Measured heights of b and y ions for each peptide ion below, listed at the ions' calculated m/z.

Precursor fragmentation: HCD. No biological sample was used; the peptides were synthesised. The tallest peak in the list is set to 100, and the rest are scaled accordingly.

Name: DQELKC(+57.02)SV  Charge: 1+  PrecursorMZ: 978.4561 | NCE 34
  861.377 | 3.0 (b7)
  774.345 | 13.0 (b6)
  735.371 | 2.0 (y6)
  614.314 | 2.0 (b5)
  606.328 | 7.0 (y5)
  493.244 | 27.0 (y4)
  486.219 | 14.0 (b4)
  373.135 | 100.0 (b3)
  365.149 | 12.0 (y3)
  244.093 | 58.0 (b2)

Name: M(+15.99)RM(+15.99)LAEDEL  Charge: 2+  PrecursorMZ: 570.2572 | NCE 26
  1008.412 | 64.0 (b8)
  879.370 | 96.0 (b7)
  764.343 | 89.0 (b6)
  635.300 | 92.0 (b5)
  576.251 | 5.0 (y5)
  564.263 | 51.0 (b4)
  505.214 | 28.0 (y4)
  504.710 | 54.0 (b8²⁺)
  451.179 | 12.0 (b3)
  440.189 | 100.0 (b7²⁺)
  382.675 | 22.0 (b6²⁺)
  376.171 | 14.0 (y3)
  318.154 | 22.0 (b5²⁺)
  282.635 | 10.0 (b4²⁺)
  261.145 | 13.0 (y2)
  132.102 | 48.0 (y1)

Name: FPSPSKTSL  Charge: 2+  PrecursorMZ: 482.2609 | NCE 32
  832.420 | 3.0 (b8)
  816.446 | 16.0 (y8)
  719.393 | 60.0 (y7)
  632.361 | 100.0 (y6)
  535.309 | 14.0 (y5)
  448.277 | 11.0 (y4)
  408.727 | 49.0 (y8²⁺)
  360.200 | 5.0 (y7²⁺)
  332.160 | 8.0 (b3)
  316.684 | 33.0 (y6²⁺)
  245.128 | 28.0 (b2)
  219.134 | 11.0 (y2)
  132.102 | 14.0 (y1)

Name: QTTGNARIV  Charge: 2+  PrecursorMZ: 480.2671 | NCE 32
  842.448 | 4.0 (b8)
  831.468 | 24.0 (y8)
  730.421 | 100.0 (y7)
  629.373 | 76.0 (y6)
  572.352 | 35.0 (y5)
  458.309 | 33.0 (y4)
  421.728 | 15.0 (b8²⁺)
  387.271 | 16.0 (y3)
  231.170 | 5.0 (y2)
  230.114 | 10.0 (b2)
  118.086 | 15.0 (y1)

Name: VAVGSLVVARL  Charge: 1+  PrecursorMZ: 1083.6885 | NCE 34
  952.594 | 48.0 (b10)
  913.583 | 7.0 (y9)
  814.515 | 8.0 (y8)
  725.456 | 20.0 (b8)
  670.461 | 8.0 (y6)
  626.387 | 67.0 (b7)
  557.377 | 9.0 (y5)
  527.319 | 100.0 (b6)
  458.309 | 10.0 (y4)
  414.235 | 14.0 (b5)
  359.240 | 12.0 (y3)
  327.203 | 9.0 (b4)
  288.203 | 11.0 (y2)
  270.181 | 11.0 (b3)
  171.113 | 13.0 (b2)

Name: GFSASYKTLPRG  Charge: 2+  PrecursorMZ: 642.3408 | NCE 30
  1079.584 | 40.0 (y10)
  992.552 | 19.0 (y9)
  955.488 | 9.0 (b9)
  921.515 | 60.0 (y8)
  842.404 | 10.0 (b8)
  834.483 | 52.0 (y7)
  671.420 | 66.0 (y6)
  613.830 | 15.0 (y11²⁺)
  613.262 | 5.0 (b6)
  604.825 | 6.0 (b11²⁺)
  543.325 | 77.0 (y5)
  540.296 | 100.0 (y10²⁺)
  496.780 | 30.0 (y9²⁺)
  461.261 | 28.0 (y8²⁺)
  450.198 | 10.0 (b5)
  442.277 | 18.0 (y4)
  417.745 | 8.0 (y7²⁺)
  363.166 | 7.0 (b4)
  336.214 | 6.0 (y6²⁺)
  329.193 | 39.0 (y3)
  292.129 | 29.0 (b3)
  205.097 | 28.0 (b2)

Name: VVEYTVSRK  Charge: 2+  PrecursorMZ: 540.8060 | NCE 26
  981.536 | 6.8 (y8)
  934.499 | 4.5 (b8)
  882.468 | 100.0 (y7)
  753.425 | 36.4 (y6)
  592.298 | 2.3 (b5)
  590.362 | 34.1 (y5)
  491.272 | 29.5 (y8²⁺)
  489.314 | 11.4 (y4)
  441.738 | 47.7 (y7²⁺)
  390.246 | 9.1 (y3)
  377.216 | 6.8 (y6²⁺)
  328.187 | 22.7 (b3)
  199.144 | 50.0 (b2)
  147.113 | 6.8 (y1)

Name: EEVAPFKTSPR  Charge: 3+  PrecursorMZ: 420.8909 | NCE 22
  832.468 | 1.0 (y7)
  735.415 | 2.0 (y6)
  588.346 | 5.0 (y5)
  566.311 | 3.0 (y10²⁺)
  501.790 | 35.0 (y9²⁺)
  460.251 | 8.0 (y4)
  452.256 | 86.0 (y8²⁺)
  416.737 | 100.0 (y7²⁺)
  368.211 | 4.0 (y6²⁺)
  359.204 | 2.0 (y3)
  294.677 | 2.0 (y5²⁺)
  272.172 | 2.0 (y2)
  259.092 | 2.0 (b2)

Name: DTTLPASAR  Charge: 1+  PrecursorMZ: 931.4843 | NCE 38
  816.457 | 100.0 (y8)
  715.410 | 8.8 (y7)
  614.362 | 12.5 (y6)
  528.266 | 2.5 (b5)
  501.278 | 42.5 (y5)
  431.214 | 6.2 (b4)
  404.225 | 3.8 (y4)
  333.188 | 8.8 (y3)
  318.130 | 28.8 (b3)
  246.156 | 13.7 (y2)
  217.082 | 8.8 (b2)
  175.119 | 66.3 (y1)

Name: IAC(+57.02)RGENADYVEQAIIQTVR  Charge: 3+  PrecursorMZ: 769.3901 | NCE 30
  1577.701 | 5.0 (b14)
  1378.606 | 18.0 (b12)
  1249.563 | 33.0 (b11)
  1156.668 | 13.0 (y10)
  1150.495 | 59.0 (b10)
  1097.039 | 2.0 (y19²⁺)
  1057.600 | 66.0 (y9)
  987.431 | 66.0 (b9)
  928.557 | 55.0 (y8)
  872.404 | 9.0 (b8)
  845.896 | 2.0 (b15²⁺)
  801.367 | 4.0 (b7)
  800.499 | 79.0 (y7)
  789.354 | 32.0 (b14²⁺)
  753.836 | 17.0 (b13²⁺)
  729.462 | 96.0 (y6)
  689.806 | 15.0 (b12²⁺)
  687.324 | 5.0 (b6)
  625.285 | 15.0 (b11²⁺)
  616.378 | 100.0 (y5)
  575.751 | 37.0 (b10²⁺)
  503.294 | 54.0 (y4)
  501.260 | 3.0 (b4)
  494.219 | 39.0 (b9²⁺)
  464.782 | 3.0 (y8²⁺)
  436.706 | 2.0 (b8²⁺)
  375.235 | 25.0 (y3)
  274.187 | 14.0 (y2)
  185.128 | 6.0 (b2)
  175.119 | 18.0 (y1)